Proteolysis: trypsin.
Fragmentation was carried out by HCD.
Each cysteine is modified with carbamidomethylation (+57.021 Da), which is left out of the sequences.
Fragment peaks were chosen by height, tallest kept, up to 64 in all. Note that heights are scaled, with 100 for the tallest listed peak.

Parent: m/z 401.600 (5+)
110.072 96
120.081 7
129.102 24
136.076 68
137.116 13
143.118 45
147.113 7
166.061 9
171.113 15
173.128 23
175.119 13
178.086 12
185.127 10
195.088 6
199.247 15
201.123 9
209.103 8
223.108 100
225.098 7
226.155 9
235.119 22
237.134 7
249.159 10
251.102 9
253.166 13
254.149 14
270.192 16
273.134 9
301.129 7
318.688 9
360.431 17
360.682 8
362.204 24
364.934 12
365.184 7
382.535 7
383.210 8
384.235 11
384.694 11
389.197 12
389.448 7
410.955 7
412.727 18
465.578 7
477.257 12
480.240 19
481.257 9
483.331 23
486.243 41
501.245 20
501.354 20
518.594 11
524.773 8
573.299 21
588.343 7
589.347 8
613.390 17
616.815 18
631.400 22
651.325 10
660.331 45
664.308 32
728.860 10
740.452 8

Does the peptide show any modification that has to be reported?
No modification to report.

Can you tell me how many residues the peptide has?
Its length is 18 residues.

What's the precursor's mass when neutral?
2002.964 Da; that is (m/z − 1.00728) times 5.

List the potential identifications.
SYISPHSSPSHTPTRHGR [99%]

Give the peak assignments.
223.11 a2; 110.07 Imm-H; 136.08 Imm-Y; 660.33 y12²⁺; 486.24 y13³⁺; 362.20 y6²⁺; 173.13 IS-CO internal; 235.12 PH internal; 573.30 y10²⁺; 412.73 y7²⁺; 616.82 y11²⁺; 175.12 y1; 518.59 y14³⁺; 651.33 y12-H2O²⁺; 728.86 y13²⁺; 201.12 IS internal; 251.10 b2; 481.26 y8²⁺; 524.77 y9²⁺; 225.10 HS internal; 382.54 y10³⁺; 195.09 HG internal

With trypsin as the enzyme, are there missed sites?
Number missed: 1, directly after R15.

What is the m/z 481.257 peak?
m/z: 481.257 | Ion: y8²⁺ | Description: the last 8 residues (HTPTRHGR), charge 2+

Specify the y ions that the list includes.
y1, y6, y7, y8, y9, y10, y11, y12, y13 and y14.

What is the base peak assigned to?
You are looking at a2 at m/z 223.108, which corresponds to the first 2 residues (SY), charge 1+, minus CO.